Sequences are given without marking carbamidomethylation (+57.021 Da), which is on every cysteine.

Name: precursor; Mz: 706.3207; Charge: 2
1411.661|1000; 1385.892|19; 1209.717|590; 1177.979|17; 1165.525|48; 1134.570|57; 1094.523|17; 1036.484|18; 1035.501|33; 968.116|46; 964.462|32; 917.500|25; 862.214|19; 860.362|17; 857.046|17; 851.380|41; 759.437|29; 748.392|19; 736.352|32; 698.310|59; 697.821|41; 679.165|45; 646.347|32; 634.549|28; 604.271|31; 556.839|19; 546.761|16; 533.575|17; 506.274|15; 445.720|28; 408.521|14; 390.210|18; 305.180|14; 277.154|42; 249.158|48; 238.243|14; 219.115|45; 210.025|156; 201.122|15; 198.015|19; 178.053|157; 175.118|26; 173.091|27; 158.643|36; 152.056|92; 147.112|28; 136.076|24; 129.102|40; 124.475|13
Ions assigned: y1 at 175.118 | y4 at 506.274 | y6 at 748.392 | y8 at 1036.484 | y9 at 1165.525 | a2 at 219.115
Best hit: M[Oxidation]VEQCLEFSPR (highly likely)
PTMs: oxidation on M1
Calculated monoisotopic mass: 1410.6272 Da
Bonds covered: 5 of 10
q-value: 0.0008
Protein match: 1-deoxy-D-xylulose 5-phosphate reductoisomerase (dxr, Q8X8Y1)
Organism: Escherichia coli
Measured neutral mass: 1410.627 Da
Order taken from the database: M1-V2, Q4-C5, L6-E7, F8-P10

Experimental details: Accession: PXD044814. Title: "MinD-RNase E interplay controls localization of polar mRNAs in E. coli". Organism of origin: Escherichia coli. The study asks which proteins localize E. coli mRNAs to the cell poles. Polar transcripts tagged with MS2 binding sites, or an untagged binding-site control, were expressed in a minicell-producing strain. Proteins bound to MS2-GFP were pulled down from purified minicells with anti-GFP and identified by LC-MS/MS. The sample: strain: chi1488 (minicell-producing); material: minicells (cell poles); extract: anti-GFP pull-down of MS2-GFP-bound RNA, on-bead tryptic digest. Cleaved with trypsin. Spectra from Q Exactive Plus. Note that fragments of known charge are reported as if singly charged.